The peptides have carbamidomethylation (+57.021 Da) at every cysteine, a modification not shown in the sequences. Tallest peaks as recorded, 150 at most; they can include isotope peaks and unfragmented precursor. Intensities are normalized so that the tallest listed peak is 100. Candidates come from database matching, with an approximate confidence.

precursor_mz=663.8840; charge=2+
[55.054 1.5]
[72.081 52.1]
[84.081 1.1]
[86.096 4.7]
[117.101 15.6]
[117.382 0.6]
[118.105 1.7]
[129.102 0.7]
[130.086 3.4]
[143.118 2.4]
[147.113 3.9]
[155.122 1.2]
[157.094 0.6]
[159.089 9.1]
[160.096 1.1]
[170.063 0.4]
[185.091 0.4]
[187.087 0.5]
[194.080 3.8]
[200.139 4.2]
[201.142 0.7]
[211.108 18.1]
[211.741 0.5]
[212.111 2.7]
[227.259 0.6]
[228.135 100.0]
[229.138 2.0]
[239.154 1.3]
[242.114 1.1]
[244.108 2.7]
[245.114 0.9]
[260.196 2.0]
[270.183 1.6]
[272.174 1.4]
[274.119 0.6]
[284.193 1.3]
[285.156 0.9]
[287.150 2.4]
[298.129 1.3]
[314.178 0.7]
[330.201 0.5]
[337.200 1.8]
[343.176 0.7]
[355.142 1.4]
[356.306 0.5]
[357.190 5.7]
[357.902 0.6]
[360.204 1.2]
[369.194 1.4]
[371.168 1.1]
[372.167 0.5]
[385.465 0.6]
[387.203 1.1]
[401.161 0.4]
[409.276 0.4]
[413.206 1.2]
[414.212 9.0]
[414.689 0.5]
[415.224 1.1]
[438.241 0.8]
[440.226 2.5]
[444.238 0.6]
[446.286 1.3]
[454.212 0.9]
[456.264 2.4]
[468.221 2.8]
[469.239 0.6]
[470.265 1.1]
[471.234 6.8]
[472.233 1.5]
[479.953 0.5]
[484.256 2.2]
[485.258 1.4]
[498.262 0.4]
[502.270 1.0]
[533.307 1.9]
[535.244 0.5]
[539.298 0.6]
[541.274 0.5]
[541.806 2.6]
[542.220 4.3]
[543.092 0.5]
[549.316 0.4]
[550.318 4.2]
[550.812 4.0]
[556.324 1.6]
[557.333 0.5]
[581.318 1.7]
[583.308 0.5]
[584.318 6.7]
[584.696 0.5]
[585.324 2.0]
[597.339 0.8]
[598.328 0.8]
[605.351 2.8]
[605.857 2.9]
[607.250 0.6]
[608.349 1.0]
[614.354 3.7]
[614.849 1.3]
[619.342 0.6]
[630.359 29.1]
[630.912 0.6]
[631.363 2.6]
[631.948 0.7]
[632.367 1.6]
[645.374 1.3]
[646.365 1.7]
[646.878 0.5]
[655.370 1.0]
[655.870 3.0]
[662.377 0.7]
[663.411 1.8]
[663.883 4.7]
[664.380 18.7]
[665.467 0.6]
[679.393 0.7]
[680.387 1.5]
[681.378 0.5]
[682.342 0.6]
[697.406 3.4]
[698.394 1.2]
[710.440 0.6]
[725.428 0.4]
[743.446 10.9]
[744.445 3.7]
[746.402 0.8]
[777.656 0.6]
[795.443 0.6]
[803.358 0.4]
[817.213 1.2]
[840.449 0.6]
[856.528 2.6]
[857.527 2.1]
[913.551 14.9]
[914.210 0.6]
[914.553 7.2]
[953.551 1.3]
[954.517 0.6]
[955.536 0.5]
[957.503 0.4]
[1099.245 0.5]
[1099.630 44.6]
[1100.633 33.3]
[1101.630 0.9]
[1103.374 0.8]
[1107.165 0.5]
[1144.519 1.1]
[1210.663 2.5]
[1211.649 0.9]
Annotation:
y1 147.113
y2 260.196
y4 533.307
y5 630.359
y6 743.446
y7 856.528
y8 913.551
y9 1099.630
y9^2+ 550.318
y10^2+ 614.354
b2 228.135
b3 414.212
b4 471.234
b5 584.318
b6 697.406
y1-H2O 129.102
y1-NH3 130.086
y6-H2O 725.428
y9-NH3^2+ 541.806
y10-NH3 1210.663
b2-NH3 211.108
b4-NH3 454.212
b6-H2O 679.393
a2 200.139
a5 556.324
precursor-NH3^2+ 655.370
precursor^2+ 663.883
int PS 185.091
int WG 244.108
int SW 274.119
int WGI 357.190
int SWI-H2O 369.194
int QWG 372.167
int SWI 387.203
int IPSW 484.256
V immonium 72.081
K-NH3 immonium 84.081
L/I immonium 86.096
W immonium 159.089
a2 13C 201.142
b2-NH3 13C 212.111
b2 13C 229.138
int WG 13C 245.114
b4 13C 472.233
int IPSW 13C 485.258
b5 13C 585.324
y5 13C 631.363
y5 13C2 632.367
y6 13C 744.445
y7 13C 857.527
y8 13C 914.553
y9 13C 1100.633
y9 13C2 1101.630
Possible peptides: {"VQWGIIPSWIK": "firm"}
Mods: none | Chemical formula: C66H99N15O14 | Theoretical neutral mass: 1325.7496 Da | Precursor error: +2.9 ppm | Backbone bonds with an ion: 9 of 10 | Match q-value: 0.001

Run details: Peptides were produced with trypsin as the protease. Frag. method: CID.